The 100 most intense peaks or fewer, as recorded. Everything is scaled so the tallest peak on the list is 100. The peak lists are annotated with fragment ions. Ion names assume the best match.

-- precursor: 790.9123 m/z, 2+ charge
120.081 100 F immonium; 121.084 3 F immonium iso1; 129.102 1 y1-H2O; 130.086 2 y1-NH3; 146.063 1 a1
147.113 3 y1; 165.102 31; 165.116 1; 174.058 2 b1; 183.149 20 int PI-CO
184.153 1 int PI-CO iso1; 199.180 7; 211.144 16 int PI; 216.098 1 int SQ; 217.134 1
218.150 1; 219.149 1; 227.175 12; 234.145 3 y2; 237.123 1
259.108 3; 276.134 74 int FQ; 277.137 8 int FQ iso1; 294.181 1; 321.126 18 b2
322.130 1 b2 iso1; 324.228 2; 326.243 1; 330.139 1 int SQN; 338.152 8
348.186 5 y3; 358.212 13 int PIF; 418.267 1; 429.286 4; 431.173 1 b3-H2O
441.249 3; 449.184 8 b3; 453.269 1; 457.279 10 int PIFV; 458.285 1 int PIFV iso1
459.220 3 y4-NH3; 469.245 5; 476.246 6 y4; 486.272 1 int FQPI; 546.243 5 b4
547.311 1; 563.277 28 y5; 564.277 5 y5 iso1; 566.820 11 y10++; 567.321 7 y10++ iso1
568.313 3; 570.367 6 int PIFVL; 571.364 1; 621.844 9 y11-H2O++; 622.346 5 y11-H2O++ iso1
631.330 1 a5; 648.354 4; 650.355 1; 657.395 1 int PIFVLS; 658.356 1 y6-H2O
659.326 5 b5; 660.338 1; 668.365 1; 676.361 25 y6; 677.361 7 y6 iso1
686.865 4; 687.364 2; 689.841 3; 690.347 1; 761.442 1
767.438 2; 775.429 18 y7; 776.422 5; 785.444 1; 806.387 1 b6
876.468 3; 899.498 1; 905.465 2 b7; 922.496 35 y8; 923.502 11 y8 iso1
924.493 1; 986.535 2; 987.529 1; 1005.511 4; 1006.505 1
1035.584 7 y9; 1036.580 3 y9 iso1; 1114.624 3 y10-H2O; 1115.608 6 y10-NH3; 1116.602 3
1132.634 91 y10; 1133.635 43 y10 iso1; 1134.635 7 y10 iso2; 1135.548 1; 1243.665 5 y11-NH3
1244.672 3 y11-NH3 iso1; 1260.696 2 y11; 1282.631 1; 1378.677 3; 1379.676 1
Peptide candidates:
1) (+42.01)-MFQPIFVLSQNSK (confidence 0.99)
Modifications: acetylation on the N-terminus
Elemental formula: C73H113N17O20S
Intensity explained: 83%
Bond coverage: 12 of 12
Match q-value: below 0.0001
Source protein: T-complex protein 1 subunit gamma (NEZAVI_LOCUS3609, A0A9P0EA35)
Protein positions: 1-13
Protein's organism: Nezara viridula
Precursor neutral mass: 1579.810 Da
Probably co-isolated: LIVPIIENTPFEEDLTESLAK (3+, m/z 791.10): 218.15 [y2]; 227.18 [b2]; 326.24 [b3]; 418.27 [y4]; 547.31 [y5]; 648.35 [y6]; 761.44 [y7]; 876.47 [y8]; 1005.51 [y9]; 1378.68 [y12]

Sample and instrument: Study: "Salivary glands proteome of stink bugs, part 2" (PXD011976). Sample organism: Nezara viridula. The sample: material: salivary glands; sex and stage: mature female; extract: soluble protein extract, trypsin digest. The protease here was trypsin. The peptides were measured on Q Exactive Plus.